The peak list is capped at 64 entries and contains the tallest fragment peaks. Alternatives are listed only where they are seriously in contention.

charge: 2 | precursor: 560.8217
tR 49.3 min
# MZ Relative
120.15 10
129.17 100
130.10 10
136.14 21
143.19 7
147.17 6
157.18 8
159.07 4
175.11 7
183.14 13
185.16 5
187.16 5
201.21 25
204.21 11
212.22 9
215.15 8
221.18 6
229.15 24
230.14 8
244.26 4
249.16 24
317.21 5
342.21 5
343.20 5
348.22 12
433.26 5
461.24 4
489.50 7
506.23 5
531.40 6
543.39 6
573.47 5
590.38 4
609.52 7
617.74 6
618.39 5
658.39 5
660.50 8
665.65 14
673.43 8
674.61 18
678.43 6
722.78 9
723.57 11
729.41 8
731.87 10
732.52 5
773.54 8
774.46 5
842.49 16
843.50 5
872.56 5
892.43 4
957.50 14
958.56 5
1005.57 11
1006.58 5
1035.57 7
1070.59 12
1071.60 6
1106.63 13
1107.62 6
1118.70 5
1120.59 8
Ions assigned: 147.17 = y1 +K, 204.21 = y2 +G, 317.21 = y3 +I, 531.40 = y5 +TL, 660.50 = y6 +E, 773.54 = y7 +I, 872.56 = y8 +V, 249.16 = b2 +[Gln->pyro-Glu]-QH, 348.22 = b3 +V, 461.24 = b4 +I, 590.38 = b5 +E, 129.17 = y1-H2O, 187.16 = y2-NH3, 673.43 = b6-H2O, 957.50 = b9-NH3, 221.18 = a2, 433.26 = a4, 774.46 = y7 iso1, 958.56 = b9-NH3 iso1
Interpretation: [Gln->pyro-Glu]-QHVIETLIGK, probability 0.99
Modifications: cyclisation to pyroglutamate on the N-terminus
Elemental formula: C51H85N13O15
Error: +0.0 ppm
Explained intensity: 37%
Bonds covered: 7 of 9
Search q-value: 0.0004
Protein's organism: Exaiptasia diaphana
Neutral mass: 1119.629 Da

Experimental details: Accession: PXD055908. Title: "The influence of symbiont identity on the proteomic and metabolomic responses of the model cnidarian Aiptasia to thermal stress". The biological material was derived from Exaiptasia diaphana. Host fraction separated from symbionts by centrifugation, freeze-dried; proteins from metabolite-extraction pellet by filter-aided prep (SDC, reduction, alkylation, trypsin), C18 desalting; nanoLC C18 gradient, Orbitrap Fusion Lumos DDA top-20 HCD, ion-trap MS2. Experimental condition: material: host tissue fraction (symbionts removed). The proteins had been digested by trypsin. Spectra from Orbitrap Fusion Lumos, fragmentation method HCD. MS2 resolution: low (0.5 m/z tolerance).